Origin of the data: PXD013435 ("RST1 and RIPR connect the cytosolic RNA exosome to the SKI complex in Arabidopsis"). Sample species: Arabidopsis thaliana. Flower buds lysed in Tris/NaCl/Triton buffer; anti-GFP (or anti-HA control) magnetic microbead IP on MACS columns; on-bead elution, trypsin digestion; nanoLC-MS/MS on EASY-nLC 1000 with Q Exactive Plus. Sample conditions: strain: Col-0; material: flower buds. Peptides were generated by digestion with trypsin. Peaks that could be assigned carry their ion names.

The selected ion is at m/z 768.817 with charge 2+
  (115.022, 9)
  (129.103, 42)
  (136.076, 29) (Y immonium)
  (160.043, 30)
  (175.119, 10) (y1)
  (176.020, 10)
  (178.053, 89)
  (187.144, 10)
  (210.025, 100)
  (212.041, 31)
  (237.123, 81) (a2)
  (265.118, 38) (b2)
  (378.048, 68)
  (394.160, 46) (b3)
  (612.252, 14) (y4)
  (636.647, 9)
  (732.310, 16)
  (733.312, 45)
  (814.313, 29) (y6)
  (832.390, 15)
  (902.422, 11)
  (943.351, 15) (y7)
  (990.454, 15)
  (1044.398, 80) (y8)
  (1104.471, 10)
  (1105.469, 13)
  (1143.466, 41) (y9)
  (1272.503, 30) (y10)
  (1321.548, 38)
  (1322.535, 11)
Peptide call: TYEVTESDYNC[+57.0215]R - confident
Intensity explained: 42%; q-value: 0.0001; Observed mass: 1535.619 Da; Residues whose order the peaks leave open: T1-Y2, S7-D8, Y9-C11